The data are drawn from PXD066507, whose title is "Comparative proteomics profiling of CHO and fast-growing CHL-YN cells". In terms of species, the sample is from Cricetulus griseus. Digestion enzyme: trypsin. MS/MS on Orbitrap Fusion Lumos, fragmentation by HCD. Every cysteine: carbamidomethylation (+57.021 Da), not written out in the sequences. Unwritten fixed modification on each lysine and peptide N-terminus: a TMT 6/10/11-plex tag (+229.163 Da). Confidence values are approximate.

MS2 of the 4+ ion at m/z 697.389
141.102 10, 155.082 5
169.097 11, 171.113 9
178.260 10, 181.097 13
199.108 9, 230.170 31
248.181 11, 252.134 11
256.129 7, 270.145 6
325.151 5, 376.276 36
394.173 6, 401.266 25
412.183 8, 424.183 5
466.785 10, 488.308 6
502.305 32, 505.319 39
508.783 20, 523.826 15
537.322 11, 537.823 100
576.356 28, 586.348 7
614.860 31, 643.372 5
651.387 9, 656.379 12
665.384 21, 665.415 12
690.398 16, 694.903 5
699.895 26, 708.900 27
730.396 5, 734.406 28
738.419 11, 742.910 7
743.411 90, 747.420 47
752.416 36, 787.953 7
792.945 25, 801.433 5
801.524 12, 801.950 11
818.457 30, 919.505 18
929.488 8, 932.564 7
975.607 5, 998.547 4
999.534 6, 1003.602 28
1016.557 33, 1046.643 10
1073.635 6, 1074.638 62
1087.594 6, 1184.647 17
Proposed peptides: {"VKDMAAPGTSSVPAPTAGNAEK": "99%"}
Modifications: only the fixed ones
Formula: C112[13C]12H207N28[15N]3O38S
Monoisotopic mass: 2785.5253 Da
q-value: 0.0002
Neutral mass: 2785.527 Da
Peak annotations:
* 141.102 = int(AP-CO)
* 155.082 = int(PG)
* 169.097 = int(AP)
* 171.113 = int(PT-CO)
* 181.097 = int(PT-H2O)
* 199.108 = int(PT)
* 230.170 = tag ion
* 252.134 = int(APT-H2O)
* 256.129 = int(PGT)
* 270.145 = int(APT)
* 376.276 = y1
* 401.266 = b3 2+
* 466.785 = b4 2+
* 502.305 = b5 2+
* 505.319 = y2
* 508.783 = y8 2+
* 537.823 = b6 2+
* 576.356 = y3
* 586.348 = b7 2+
* 614.860 = b8 2+
* 656.379 = b9-H2O 2+
* 665.384 = b9 2+
* 690.398 = y4
* 699.895 = b10-H2O 2+
* 708.900 = b10 2+
* 730.396 = y5-NH3
* 743.411 = b11-H2O 2+
* 747.420 = y5
* 752.416 = b11 2+
* 792.945 = b12-H2O 2+
* 801.433 = y6-NH3
* 801.524 = b3
* 801.950 = b12 2+
* 818.457 = y6
* 919.505 = y7
* 932.564 = b4
* 975.607 = a5
* 998.547 = y8-H2O
* 999.534 = y8-NH3
* 1003.602 = b5
* 1016.557 = y8
* 1046.643 = a6
* 1074.638 = b6
* 1087.594 = y9
* 1184.647 = y10